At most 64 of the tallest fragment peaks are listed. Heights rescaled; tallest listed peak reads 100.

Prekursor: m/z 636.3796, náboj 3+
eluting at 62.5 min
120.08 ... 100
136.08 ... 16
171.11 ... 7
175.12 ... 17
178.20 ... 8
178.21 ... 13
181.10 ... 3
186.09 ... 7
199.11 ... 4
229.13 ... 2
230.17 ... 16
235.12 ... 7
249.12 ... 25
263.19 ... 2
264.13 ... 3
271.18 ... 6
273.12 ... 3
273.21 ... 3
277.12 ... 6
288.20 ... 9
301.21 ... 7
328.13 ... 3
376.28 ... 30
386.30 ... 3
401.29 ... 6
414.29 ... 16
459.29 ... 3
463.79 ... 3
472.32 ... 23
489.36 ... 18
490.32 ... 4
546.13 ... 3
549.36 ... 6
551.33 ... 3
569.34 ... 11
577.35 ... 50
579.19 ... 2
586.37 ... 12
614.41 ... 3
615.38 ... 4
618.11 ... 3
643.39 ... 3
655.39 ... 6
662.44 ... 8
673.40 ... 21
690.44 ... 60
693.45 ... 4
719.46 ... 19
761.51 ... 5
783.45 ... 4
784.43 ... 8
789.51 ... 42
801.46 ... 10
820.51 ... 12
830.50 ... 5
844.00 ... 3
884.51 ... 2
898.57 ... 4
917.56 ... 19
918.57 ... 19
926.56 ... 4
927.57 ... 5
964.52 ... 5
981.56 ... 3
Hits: {"[TMT6plex]-ALYIVHPTM[Oxidation]FIK[TMT6plex]": 0.99}
PTMs: a TMT 6/10/11-plex tag on the N-terminus, oxidation on M9 and a TMT 6/10/11-plex tag on K12
Formula: C86[13C]8H149N17[15N]2O20S
Monoisotopic mass: 1906.1156 Da
Mass error: +0.7 ppm
Bonds covered: 9 of 11
Species: Mus musculus
Precursor neutral mass: 1906.117 Da
Order taken from the database: T8-F10
What each peak is:
120.08,Imm-F
136.08,Imm-Y
171.11,int PT-CO
181.10,int PT-H2O
199.11,int PT
230.17,intact tag
235.12,int HP
273.21,a1
301.21,b1
376.28,y1
386.30,a2
414.29,b2
463.79,b6(2+)
489.36,y2
549.36,a3
577.35,b3
662.44,a4
690.44,b4
719.46,y4-CH4SO
761.51,a5
789.51,b5
820.51,y5-CH4SO
884.51,y5
898.57,a6
917.56,y6-CH4SO
918.57,y6-CH4SO 13C
926.56,b6
927.57,b6 13C
981.56,y6

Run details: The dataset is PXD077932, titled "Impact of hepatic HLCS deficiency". The biological material was derived from Mus musculus. Recorded for this sample: run type: fraction series; material: liver; genotype: Hlcs floxed; time: 24 h fasted; tmt mix: eGFP-injected control and iCre-injected Hlcs liver knockout; fraction: 24. Protease: trypsin. Mass spectrometer Orbitrap Fusion Lumos, fragmentation HCD.